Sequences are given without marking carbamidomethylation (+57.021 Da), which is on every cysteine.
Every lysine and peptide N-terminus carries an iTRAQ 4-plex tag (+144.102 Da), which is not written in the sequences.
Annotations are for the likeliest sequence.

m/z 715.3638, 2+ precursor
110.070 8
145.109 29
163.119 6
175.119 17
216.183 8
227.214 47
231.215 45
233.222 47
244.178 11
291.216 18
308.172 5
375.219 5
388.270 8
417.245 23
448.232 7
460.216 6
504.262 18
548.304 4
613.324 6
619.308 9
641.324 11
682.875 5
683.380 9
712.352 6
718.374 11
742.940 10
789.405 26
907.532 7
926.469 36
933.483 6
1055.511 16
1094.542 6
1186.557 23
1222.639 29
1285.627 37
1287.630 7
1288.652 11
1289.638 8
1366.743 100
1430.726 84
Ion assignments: 110.070 is H immonium; 145.109 is intact tag; 175.119 is y(1); 216.183 is a(1); 244.178 is b(1); 308.172 is int(HAV); 375.219 is b(2); 417.245 is y(3); 504.262 is b(3); 613.324 is a(4); 619.308 is y(5); 641.324 is b(4); 712.352 is b(5); 718.374 is y(6); 789.405 is y(7); 926.469 is y(8); 1055.511 is y(9); 1186.557 is y(10)
First choice: VMEHAVSDLER (0.99)
Modified residues: only the fixed ones
Formula: C57[13C]3H100N17[15N]O20S
Backbone bonds with an ion: 8 of 10
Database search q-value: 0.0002
Protein match: Large ribosomal subunit protein uL5 (rplE, Q5F5T9)
Position in protein: 49-59
Organism: Neisseria gonorrhoeae
Precursor neutral mass: 1428.713 Da
Residues the ladder does not order: S7-D8, L9-E10

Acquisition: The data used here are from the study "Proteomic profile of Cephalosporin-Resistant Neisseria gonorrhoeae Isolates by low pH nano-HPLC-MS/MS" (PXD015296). Sample from Neisseria gonorrhoeae. Experimental condition: material: cells; medium: GC agar; time: 20 h growth; extract: whole-cell lysate, tryptic peptides; itraq channels: reference strain ATCC 49226 (114) and three cephalosporin-resistant clinical isolates (115, 116, 117). Digestion of the proteins employed trypsin. MS instrument: Q Exactive.